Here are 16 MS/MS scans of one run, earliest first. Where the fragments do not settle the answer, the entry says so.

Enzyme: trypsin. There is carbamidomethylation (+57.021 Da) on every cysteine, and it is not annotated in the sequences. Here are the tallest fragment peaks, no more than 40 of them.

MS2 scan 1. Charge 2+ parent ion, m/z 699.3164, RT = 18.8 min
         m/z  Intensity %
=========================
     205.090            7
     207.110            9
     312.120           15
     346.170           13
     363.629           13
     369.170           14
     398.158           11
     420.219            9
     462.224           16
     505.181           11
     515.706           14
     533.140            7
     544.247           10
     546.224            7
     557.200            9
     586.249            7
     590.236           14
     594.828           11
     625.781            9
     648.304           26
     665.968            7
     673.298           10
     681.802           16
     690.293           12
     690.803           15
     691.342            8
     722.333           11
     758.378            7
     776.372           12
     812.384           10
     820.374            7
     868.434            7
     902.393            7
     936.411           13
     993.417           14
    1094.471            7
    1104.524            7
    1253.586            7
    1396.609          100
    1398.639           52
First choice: FGVTGCQNNCLK (confident, 99%)
Monoisotopic mass: 1396.6228 Da
Measured neutral mass: 1396.618 Da
Peak assignments: 420.219 is y3 | 462.224 is b5 | 625.781 is y11++ | 648.304 is y5 | 690.803 is precursor-NH3++ | 776.372 is y6 | 936.411 is y7 | 993.417 is y8 | 1094.471 is y9

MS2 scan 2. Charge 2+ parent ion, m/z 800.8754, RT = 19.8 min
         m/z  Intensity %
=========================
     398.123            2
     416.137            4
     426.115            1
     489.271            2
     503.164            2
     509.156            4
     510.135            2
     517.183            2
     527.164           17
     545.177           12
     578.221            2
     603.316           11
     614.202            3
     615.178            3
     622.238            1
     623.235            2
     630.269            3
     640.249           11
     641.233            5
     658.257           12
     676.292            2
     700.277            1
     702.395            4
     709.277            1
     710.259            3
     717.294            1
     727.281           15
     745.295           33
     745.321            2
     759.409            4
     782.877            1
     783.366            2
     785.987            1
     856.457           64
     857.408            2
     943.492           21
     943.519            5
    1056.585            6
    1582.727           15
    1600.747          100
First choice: ENGDELSPGVNQSVR (confident, 99%)
Monoisotopic mass: 1599.7489 Da
Measured neutral mass: 1599.736 Da
Peak assignments: 398.123 is b4-H2O | 416.137 is b4 | 489.271 is y4 | 517.183 is a5 | 527.164 is b5-H2O | 545.177 is b5 | 603.316 is y5 | 630.269 is a6 | 640.249 is b6-H2O | 641.233 is b6-NH3 | 658.257 is b6 | 702.395 is y6 | 727.281 is b7-H2O | 745.295 is b7 | 759.409 is y7 | 856.457 is y8 | 943.492 is y9 | 1056.585 is y10 | 1600.747 is precursor

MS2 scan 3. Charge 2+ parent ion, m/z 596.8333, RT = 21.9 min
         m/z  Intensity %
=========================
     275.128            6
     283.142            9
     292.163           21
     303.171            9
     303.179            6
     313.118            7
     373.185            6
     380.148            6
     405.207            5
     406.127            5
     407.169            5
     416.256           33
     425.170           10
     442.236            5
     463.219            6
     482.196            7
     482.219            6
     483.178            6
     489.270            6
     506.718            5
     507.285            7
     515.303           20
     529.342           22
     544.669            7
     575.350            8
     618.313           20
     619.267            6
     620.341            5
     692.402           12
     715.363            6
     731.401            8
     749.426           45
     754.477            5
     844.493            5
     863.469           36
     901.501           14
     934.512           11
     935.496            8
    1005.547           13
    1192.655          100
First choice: YKGILEVTGGR (confident, 99%)
Monoisotopic mass: 1191.6612 Da
Measured neutral mass: 1191.652 Da
Peak assignments: 292.163 is b2 | 373.185 is y4-NH3 | 489.270 is y5 | 515.303 is y10++ | 575.350 is b5 | 618.313 is y6 | 731.401 is y7 | 844.493 is y8 | 901.501 is y9 | 1192.655 is precursor

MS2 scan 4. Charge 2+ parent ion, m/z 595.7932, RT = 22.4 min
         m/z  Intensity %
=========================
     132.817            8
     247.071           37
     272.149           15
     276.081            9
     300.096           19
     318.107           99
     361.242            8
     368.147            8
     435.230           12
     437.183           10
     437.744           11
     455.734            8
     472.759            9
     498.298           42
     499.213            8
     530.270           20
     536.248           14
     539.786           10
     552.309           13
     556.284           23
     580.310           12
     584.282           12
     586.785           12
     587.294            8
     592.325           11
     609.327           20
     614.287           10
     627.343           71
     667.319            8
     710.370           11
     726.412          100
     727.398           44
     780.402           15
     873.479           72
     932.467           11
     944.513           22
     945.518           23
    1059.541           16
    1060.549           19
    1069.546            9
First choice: MDAFVEHTIK (confident, 99%)
Monoisotopic mass: 1189.5801 Da
Measured neutral mass: 1189.572 Da
Peak assignments: 247.071 is b2 | 300.096 is b3-H2O | 318.107 is b3 | 361.242 is y3 | 472.759 is y8++ | 498.298 is y4 | 530.270 is y9++ | 586.785 is precursor-H2O++ | 609.327 is y5-H2O | 627.343 is y5 | 726.412 is y6 | 873.479 is y7 | 944.513 is y8 | 945.518 is y8 isotope | 1059.541 is y9 | 1060.549 is y9 isotope

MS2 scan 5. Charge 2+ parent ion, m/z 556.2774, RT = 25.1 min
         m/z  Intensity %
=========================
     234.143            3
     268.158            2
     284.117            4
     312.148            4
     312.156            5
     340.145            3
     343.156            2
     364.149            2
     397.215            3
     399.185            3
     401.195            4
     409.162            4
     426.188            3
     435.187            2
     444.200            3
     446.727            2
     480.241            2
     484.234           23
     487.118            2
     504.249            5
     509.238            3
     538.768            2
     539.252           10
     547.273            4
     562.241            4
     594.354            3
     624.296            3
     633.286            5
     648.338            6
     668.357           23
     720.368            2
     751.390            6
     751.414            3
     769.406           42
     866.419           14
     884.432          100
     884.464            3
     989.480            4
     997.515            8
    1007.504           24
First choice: NLDTLASYSK (confident, 99%)
Monoisotopic mass: 1110.5557 Da
Measured neutral mass: 1110.540 Da
Peak assignments: 234.143 is y2 | 343.156 is b3 | 426.188 is b4-H2O | 444.200 is b4 | 484.234 is y4 | 547.273 is precursor-H2O++ | 668.357 is y6 | 751.390 is y7-H2O | 769.406 is y7 | 866.419 is y8-H2O | 884.432 is y8 | 997.515 is y9

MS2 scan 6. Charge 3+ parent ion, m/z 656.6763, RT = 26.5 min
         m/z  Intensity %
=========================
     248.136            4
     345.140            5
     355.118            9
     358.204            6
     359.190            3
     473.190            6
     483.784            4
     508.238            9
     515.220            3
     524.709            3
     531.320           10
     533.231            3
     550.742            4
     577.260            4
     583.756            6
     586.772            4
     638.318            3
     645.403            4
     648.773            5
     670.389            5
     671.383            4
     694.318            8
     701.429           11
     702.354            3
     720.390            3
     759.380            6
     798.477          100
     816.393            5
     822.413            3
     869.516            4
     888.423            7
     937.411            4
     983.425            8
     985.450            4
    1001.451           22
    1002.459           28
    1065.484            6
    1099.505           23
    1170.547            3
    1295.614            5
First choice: ADGYRPVENPAPGIIDRK (fairly confident, 90%)
Monoisotopic mass: 1967.0225 Da
Measured neutral mass: 1967.007 Da
Peak assignments: 483.784 is y9++ | 531.320 is y4 | 577.260 is b11-NH3++ | 701.429 is y6 | 759.380 is b7 | 798.477 is y7 | 869.516 is y8 | 888.423 is b8 | 985.450 is b9-NH3 | 1002.459 is b9 | 1099.505 is b10 | 1170.547 is b11

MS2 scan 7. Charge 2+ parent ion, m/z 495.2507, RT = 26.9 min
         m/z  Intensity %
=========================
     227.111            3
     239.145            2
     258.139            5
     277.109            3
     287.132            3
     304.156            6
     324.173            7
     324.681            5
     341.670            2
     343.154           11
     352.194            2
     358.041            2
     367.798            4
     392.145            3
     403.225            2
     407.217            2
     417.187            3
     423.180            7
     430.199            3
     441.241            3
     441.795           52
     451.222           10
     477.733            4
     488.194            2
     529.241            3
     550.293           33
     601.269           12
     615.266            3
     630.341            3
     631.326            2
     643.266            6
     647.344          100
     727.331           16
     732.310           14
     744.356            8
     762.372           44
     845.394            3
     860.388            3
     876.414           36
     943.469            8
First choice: LNDPVFER (confident, 99%)
Monoisotopic mass: 988.4978 Da
Measured neutral mass: 988.487 Da
Peak assignments: 287.132 is y2-NH3 | 304.156 is y2 | 324.173 is y5++ | 343.154 is b3 | 423.180 is b4-NH3 | 430.199 is y7-NH3++ | 451.222 is y3 | 550.293 is y4 | 647.344 is y5 | 744.356 is y6-H2O | 762.372 is y6 | 876.414 is y7

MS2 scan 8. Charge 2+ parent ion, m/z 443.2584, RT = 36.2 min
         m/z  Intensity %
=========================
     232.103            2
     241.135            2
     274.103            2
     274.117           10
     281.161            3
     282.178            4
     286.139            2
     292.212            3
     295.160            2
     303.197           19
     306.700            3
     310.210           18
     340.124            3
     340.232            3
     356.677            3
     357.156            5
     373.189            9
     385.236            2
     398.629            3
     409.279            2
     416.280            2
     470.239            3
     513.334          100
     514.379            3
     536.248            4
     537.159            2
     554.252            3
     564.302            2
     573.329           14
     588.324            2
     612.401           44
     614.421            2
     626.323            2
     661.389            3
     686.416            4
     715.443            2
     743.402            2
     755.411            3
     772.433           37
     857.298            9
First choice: ICVPIVGK (confident, 98%)
Monoisotopic mass: 884.5154 Da
Measured neutral mass: 884.502 Da
Peak assignments: 274.117 is b2 | 303.197 is y3 | 306.700 is y6++ | 310.210 is int VPI | 357.156 is int CVP | 373.189 is b3 | 409.279 is int VPIV | 416.280 is y4 | 470.239 is b4 | 513.334 is y5 | 612.401 is y6 | 755.411 is y7-NH3 | 772.433 is y7

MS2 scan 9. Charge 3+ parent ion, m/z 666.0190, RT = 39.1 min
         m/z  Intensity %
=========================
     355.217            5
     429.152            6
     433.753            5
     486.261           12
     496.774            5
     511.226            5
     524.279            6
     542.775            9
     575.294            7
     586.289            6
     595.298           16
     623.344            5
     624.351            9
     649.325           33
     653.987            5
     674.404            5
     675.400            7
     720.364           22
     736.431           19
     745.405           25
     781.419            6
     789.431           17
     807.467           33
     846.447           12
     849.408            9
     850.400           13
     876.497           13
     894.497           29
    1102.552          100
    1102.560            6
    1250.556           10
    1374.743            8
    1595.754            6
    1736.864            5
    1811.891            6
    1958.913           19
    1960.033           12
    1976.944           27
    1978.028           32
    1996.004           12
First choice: VVSHTVIASPSEDTEIALK (fairly confident, 90%)
Monoisotopic mass: 1995.0524 Da
Measured neutral mass: 1995.035 Da
Peak assignments: 524.279 is b5 | 542.775 is y10-H2O++ | 586.289 is y11-H2O++ | 595.298 is y11++ | 623.344 is b6 | 674.404 is y6 | 736.431 is b7 | 789.431 is y7 | 807.467 is b8 | 894.497 is b9 | 1102.560 is y10 | 1736.864 is b17

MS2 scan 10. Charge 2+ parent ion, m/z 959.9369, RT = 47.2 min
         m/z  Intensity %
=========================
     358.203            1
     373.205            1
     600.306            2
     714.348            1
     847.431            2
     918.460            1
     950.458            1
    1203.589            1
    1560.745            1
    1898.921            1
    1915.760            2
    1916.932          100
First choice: VYEDETTYAFNDINPK (tentative, 60%)
Measured neutral mass: 1917.859 Da
Peak assignments: 358.203 is y3 | 847.431 is y7 | 918.460 is y8

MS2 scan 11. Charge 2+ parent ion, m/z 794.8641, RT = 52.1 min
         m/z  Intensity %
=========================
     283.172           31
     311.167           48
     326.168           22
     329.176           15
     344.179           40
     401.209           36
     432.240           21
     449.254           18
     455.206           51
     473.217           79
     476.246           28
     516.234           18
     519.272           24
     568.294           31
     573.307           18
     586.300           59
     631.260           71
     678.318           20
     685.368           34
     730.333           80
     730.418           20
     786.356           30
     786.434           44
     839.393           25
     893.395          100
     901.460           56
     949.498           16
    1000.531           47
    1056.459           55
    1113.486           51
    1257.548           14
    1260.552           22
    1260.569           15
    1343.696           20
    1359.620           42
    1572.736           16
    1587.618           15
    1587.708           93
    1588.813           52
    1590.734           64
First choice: GATVFGYYVDDPER (confident, 99%)
Monoisotopic mass: 1587.7205 Da
Measured neutral mass: 1587.714 Da
Peak assignments: 311.167 is b4-H2O | 329.176 is b4 | 401.209 is y3 | 476.246 is b5 | 516.234 is y4 | 631.260 is y5 | 678.318 is b7-H2O | 730.333 is y6 | 786.356 is precursor-NH3++ | 893.395 is y7 | 1056.459 is y8 | 1113.486 is y9 | 1260.552 is y10 | 1359.620 is y11
Another precursor seems to contribute: EITEIVDGPISGEVK/2 at m/z 793.42, with 344.179 is b3 | 432.240 is y4 | 519.272 is y5 | 586.300 is b5 | 685.368 is b6 | 786.434 is y8 | 901.460 is y9 | 1000.531 is y10 | 1343.696 is y13

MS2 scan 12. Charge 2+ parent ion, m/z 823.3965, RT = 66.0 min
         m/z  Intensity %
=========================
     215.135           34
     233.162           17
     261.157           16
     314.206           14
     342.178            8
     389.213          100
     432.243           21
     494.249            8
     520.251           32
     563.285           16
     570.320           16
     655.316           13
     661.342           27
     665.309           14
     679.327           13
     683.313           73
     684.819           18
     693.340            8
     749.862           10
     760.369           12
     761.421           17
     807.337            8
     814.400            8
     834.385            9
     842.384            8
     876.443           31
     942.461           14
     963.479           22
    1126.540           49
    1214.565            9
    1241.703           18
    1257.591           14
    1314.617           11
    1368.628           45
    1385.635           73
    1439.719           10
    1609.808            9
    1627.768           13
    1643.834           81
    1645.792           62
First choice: FIQMYSDVVMEVGK (confident, 99%)
Monoisotopic mass: 1644.7892 Da
Measured neutral mass: 1644.778 Da
Peak assignments: 233.162 is a2 | 261.157 is b2 | 389.213 is b3 | 432.243 is y4 | 520.251 is b4 | 563.285 is y5 | 665.309 is b5-H2O | 683.313 is b5 | 684.819 is y12-NH3++ | 749.862 is y13++ | 761.421 is y7 | 814.400 is precursor-H2O++ | 876.443 is y8 | 963.479 is y9 | 1126.540 is y10 | 1214.565 is b10 | 1257.591 is y11 | 1368.628 is y12-NH3 | 1385.635 is y12 | 1645.792 is precursor

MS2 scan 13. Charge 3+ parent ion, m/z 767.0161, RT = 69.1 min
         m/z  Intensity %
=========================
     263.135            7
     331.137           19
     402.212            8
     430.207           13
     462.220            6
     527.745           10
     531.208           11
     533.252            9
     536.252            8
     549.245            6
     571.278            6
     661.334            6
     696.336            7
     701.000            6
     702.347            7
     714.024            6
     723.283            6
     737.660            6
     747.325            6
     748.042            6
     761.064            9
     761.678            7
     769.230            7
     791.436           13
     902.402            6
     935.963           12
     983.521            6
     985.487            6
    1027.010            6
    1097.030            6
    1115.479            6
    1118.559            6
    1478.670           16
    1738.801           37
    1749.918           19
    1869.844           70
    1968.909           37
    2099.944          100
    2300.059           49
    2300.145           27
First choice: AQMVMPYHILFDQYEEER (fairly confident, 85%)
Monoisotopic mass: 2298.0449 Da
Measured neutral mass: 2298.026 Da
Peak assignments: 331.137 is b3 | 402.212 is a4 | 430.207 is b4 | 527.745 is b9-NH3++ | 536.252 is b9++ | 1115.479 is y8 | 1478.670 is y11 | 1738.801 is y13 | 1869.844 is y14 | 1968.909 is y15 | 2099.944 is y16

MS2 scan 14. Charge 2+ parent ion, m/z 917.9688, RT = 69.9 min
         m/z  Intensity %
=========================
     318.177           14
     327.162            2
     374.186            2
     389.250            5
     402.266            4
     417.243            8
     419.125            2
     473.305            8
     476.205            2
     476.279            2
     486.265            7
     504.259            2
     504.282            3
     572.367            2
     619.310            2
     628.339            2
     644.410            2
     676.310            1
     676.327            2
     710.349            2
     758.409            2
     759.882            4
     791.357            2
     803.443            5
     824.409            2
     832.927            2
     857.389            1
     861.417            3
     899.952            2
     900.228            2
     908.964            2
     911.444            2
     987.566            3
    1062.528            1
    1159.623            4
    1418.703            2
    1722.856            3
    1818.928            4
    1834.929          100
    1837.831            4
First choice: IGFVSDGDGALCAVALAAK (confident, 99%)
Monoisotopic mass: 1833.9295 Da
Measured neutral mass: 1833.923 Da
Peak assignments: 318.177 is b3 | 402.266 is y4 | 417.243 is b4 | 473.305 is y5 | 486.265 is b5-H2O | 504.282 is b5 | 572.367 is y6 | 619.310 is b6 | 676.327 is b7 | 791.357 is b8 | 803.443 is y8 | 824.409 is y17-NH3++ | 832.927 is y17++ | 861.417 is y18++ | 908.964 is precursor-H2O++ | 987.566 is y10 | 1159.623 is y12 | 1418.703 is y15 | 1834.929 is precursor

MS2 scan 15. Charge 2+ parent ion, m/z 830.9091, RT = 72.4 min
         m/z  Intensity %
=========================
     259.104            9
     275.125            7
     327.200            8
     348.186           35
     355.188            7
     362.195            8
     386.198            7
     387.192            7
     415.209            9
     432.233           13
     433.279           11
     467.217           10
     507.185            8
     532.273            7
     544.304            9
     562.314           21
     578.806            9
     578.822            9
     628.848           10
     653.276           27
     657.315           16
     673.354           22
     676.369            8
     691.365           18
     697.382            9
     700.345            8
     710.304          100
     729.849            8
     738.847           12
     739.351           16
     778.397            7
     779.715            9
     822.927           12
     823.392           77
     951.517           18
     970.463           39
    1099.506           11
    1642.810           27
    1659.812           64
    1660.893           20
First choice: IAYLTEFLGGEYER (confident, 99%)
Monoisotopic mass: 1659.8144 Da
Measured neutral mass: 1659.804 Da
Peak assignments: 348.186 is b3 | 467.217 is y3 | 544.304 is b5-H2O | 562.314 is b5 | 653.276 is y5 | 657.315 is y11++ | 673.354 is b6-H2O | 691.365 is b6 | 710.304 is y6 | 729.849 is y12-H2O++ | 738.847 is y12++ | 739.351 is y12++ isotope | 823.392 is y7 | 951.517 is b8 | 970.463 is y8 | 1099.506 is y9

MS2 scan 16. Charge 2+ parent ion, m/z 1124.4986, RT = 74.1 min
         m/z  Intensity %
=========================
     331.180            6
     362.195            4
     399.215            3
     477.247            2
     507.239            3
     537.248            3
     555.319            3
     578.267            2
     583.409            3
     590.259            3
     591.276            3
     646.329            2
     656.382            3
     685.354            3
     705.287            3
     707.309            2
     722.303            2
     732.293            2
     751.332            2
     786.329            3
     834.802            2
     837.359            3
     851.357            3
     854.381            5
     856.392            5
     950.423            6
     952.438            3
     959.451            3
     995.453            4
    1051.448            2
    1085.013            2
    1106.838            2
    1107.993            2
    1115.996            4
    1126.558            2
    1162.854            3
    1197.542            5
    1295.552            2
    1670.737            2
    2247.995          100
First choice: FNLTDMEVTDEVFESEQSK (fairly confident, 90%)
Monoisotopic mass: 2246.9889 Da
Measured neutral mass: 2246.983 Da
Peak assignments: 578.267 is y5 | 590.259 is y10-H2O++ | 591.276 is b5 | 705.287 is b6-NH3 | 707.309 is y6 | 837.359 is y7-NH3 | 851.357 is b7 | 854.381 is y7 | 950.423 is b8 | 1115.996 is precursor-NH3++ | 1197.542 is y10 | 1295.552 is b11 | 1670.737 is b14 | 2247.995 is precursor